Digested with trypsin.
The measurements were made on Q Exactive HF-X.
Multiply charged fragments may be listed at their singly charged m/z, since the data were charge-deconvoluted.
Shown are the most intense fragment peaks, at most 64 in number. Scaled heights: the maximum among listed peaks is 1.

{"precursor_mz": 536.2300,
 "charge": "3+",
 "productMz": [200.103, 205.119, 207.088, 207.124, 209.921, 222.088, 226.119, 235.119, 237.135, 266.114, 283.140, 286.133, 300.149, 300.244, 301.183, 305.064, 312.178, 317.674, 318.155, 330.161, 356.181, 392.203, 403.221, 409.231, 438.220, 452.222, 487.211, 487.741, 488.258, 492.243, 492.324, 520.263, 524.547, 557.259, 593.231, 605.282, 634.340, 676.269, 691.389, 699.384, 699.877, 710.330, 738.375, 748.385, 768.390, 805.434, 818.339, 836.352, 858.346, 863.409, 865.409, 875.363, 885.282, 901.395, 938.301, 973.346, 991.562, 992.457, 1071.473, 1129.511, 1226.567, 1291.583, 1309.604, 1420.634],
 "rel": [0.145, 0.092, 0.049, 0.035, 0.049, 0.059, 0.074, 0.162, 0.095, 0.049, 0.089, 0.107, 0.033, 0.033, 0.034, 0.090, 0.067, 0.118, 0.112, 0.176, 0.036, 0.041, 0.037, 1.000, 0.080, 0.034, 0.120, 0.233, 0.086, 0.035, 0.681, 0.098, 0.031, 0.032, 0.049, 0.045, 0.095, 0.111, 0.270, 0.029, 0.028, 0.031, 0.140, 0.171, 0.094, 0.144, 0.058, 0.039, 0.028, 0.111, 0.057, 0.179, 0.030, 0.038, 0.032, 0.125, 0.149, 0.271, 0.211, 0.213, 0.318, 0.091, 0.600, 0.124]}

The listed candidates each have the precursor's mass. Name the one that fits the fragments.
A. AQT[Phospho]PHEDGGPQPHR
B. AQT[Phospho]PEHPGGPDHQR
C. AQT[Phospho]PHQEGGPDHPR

A = AQT[Phospho]PHEDGGPQPHR. Matching b and y ions: 12 for A, 4 for B and 6 for C.

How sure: 99%
Annotated peaks: 200.10 is b2, 205.12 is y3(2+), 207.12 is PH-CO internal, 226.12 is PQ internal, 235.12 is PH internal, 283.14 is b3-H3PO4, 312.18 is y2, 317.67 is y5(2+), 392.20 is y3-NH3, 409.23 is y3, 520.26 is y4-NH3, 593.23 is PHEDGG internal, 634.34 is y5, 748.39 is y7, 818.34 is b8-H3PO4, 863.41 is y8, 875.36 is b9-H3PO4, 973.35 is b9, 992.46 is y9, 1129.51 is y10, 1226.57 is y11, 1309.60 is y12-H3PO4